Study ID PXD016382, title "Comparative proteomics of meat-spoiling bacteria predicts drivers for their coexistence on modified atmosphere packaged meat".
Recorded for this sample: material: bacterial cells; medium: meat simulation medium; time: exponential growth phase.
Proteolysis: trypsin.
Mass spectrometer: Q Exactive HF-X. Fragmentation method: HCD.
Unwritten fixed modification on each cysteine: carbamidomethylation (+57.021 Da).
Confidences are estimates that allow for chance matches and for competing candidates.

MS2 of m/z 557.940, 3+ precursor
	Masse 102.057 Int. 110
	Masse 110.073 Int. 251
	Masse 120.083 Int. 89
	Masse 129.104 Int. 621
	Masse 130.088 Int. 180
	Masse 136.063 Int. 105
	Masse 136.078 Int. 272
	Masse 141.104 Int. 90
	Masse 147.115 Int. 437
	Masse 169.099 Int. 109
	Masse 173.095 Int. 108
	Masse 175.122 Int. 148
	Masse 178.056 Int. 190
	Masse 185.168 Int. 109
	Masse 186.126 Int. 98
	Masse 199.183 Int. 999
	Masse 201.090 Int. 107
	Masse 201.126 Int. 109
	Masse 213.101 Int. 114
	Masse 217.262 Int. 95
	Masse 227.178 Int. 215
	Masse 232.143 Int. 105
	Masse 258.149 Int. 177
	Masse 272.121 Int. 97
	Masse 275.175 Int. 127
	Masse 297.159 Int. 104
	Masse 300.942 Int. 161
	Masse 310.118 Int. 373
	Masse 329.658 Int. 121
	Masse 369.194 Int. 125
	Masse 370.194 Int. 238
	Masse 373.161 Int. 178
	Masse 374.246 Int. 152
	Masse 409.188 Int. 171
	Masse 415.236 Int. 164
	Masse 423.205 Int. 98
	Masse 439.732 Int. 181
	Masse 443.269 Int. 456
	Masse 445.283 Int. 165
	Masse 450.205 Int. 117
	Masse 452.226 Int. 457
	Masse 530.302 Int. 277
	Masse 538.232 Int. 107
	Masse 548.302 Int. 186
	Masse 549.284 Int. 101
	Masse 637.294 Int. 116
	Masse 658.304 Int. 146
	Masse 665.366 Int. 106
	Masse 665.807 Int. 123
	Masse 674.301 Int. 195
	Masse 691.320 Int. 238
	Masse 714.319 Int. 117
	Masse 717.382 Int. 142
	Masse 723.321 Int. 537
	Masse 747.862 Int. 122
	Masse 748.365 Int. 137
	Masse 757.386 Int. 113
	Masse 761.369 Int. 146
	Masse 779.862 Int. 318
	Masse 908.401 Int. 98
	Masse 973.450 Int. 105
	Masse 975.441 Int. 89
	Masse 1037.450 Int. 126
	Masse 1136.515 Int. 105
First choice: IIDGHVEM(+15.99)CASPAQK
Est. probability: 99%
Next best: none
Chemical formula: C69H114N20O24S2
Theoretical neutral mass: 1670.7756 Da
Backbone bonds with an ion: 12 of 14
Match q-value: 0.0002
Protein: asparaginase (ansA, A0A1D2KG74)
Protein positions: 180-194
Labelled peaks: 102.057 = E immonium, 110.073 = H immonium, 129.104 = y1-H2O, 130.088 = y1-NH3, 147.115 = y1, 199.183 = a2, 227.178 = b2, 258.149 = y2-NH3, 275.175 = y2, 297.159 = int. PAQ, 310.118 = int. DGH, 409.188 = int. DGHV, 423.205 = int. IDGH, 443.269 = y4, 530.302 = y5, 637.294 = y11 2+, 665.807 = y12 2+, 691.320 = y13-CH4SO 2+, 714.319 = y13-H2O 2+, 723.321 = y13 2+, 747.862 = y14-CH4SO 2+, 748.365 = y14-CH4SO 2+ iso1, 761.369 = y7, 779.862 = y14 2+, 908.401 = y8, 973.450 = y9-CH4SO, 1037.450 = y9, 1136.515 = y10